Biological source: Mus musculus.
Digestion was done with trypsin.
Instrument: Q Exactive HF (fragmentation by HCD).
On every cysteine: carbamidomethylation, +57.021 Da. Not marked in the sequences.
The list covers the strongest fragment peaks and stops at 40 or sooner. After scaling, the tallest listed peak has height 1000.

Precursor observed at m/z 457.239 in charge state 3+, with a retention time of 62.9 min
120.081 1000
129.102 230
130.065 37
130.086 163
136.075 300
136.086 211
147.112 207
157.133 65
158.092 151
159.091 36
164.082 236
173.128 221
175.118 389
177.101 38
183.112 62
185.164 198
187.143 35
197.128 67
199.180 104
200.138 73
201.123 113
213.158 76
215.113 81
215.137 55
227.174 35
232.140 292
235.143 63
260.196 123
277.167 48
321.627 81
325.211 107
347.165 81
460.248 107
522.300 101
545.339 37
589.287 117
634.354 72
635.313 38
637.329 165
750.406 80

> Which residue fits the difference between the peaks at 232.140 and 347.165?
The interval measures 115.025 and matches aspartate (D), residue mass 115.027.

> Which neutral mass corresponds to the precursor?
1368.695 Da, where the mass equals 3 times (m/z − 1.00728).

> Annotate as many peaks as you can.
175.118,y1 +R
232.140,y2 +G
347.165,y3 +D
460.248,y4 +I
589.287,y5 +E
634.354,b6
158.092,y1-NH3
215.113,y2-NH3
235.143,b5-H2O^2
173.128,int IS-CO
183.112,int IS-H2O
187.143,int TI-CO
197.128,int TI-H2O
201.123,int IS
215.137,int TI
120.081,imm(F)

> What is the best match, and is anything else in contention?
KGTISFFEIDGR
Match probability: 99%

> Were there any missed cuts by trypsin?
1, C-terminal to K1.